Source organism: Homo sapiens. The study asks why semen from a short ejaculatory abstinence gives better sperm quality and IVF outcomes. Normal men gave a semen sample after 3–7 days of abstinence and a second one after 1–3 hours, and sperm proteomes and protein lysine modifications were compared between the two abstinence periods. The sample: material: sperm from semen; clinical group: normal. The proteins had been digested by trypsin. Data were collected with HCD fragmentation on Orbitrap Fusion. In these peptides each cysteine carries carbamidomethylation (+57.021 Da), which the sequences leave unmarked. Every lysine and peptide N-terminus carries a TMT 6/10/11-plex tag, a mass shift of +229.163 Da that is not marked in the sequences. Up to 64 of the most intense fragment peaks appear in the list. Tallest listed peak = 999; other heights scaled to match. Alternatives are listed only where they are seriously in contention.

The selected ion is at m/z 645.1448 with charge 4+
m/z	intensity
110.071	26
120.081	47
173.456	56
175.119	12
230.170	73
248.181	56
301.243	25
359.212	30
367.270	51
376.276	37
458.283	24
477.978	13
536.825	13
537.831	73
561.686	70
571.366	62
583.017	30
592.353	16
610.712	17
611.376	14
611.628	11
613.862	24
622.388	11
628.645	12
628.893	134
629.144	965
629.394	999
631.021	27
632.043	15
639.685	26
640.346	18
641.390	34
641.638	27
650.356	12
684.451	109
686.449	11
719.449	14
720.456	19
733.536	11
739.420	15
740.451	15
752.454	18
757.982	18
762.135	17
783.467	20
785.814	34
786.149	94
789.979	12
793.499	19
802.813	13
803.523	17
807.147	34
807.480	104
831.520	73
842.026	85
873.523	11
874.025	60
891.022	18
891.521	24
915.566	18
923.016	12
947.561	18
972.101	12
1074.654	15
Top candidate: EVLLFPAM[Oxidation]KPEDKK
Confidence: 99%
PTMs: oxidation on M8; Monoisotopic mass: 2576.5423 Da; Backbone bonds with an ion: 10 of 13; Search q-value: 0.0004; Observed mass: 2576.550 Da; Stretches of unproven order: P6-A7, P10-D12
Fragment ions:
parent-CH4SO^4 isotope: 629.39
parent-CH4SO^4: 629.14
b4: 684.45
y9-CH4SO^2: 842.03
y5^2: 537.83
b5: 831.52
intact tag: 230.17
b3: 571.37
y9^2: 874.03
y2^2: 367.27
imm F: 120.08
y1: 376.28
y9^3: 583.02
b1: 359.21
b2: 458.28
y7-CH4SO^2: 757.98
y10^2: 947.56
b9^2: 752.45
a5: 803.52
y5: 1074.65
y10^3: 632.04
y13^3: 740.45
y6^3: 477.98
b12^2: 923.02
y7^2: 789.98
y2: 733.54